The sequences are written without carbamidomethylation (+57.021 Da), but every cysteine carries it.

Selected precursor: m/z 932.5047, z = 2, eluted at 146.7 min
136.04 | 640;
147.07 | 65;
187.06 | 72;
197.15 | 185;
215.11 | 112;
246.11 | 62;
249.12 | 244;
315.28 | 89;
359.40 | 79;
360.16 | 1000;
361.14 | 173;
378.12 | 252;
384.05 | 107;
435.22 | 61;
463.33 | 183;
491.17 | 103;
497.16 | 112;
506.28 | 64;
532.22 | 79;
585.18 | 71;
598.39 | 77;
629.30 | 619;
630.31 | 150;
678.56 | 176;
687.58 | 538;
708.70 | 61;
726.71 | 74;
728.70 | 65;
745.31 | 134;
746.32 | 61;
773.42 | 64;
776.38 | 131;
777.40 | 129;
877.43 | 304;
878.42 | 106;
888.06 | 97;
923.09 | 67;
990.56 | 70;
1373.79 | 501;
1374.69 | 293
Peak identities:
y3: 435.22
y4: 532.22
y5: 629.30
y6: 776.38
y7: 877.43
y8: 990.56
y12: 1373.79
y12 2+: 687.58
b2: 215.11
b3: 378.12
b4: 491.17
y12-H2O 2+: 678.56
b2-H2O: 197.15
b3-H2O: 360.16
a2: 187.06
a4: 463.33
Imm-Y: 136.04
b3-H2O isotope: 361.14
y5 isotope: 630.31
y7 isotope: 878.42
y12 isotope: 1374.69
Best match: ITYIPGTQITFPPRPY
Assignment confidence: 0.99
PTMs: none
Chemical formula: C90H134N20O23
Monoisotopic mass: 1862.9931 Da
Precursor mass error: +1.0 ppm
Share of listed intensity explained: 77%
Cleavages seen: 9 of 15
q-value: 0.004
Specificity: one end was not made by the enzyme

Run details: Protein digestion was performed with trypsin. Which fragmentation method? HCD. Low-resolution MS/MS; allow 0.5 m/z on fragment masses.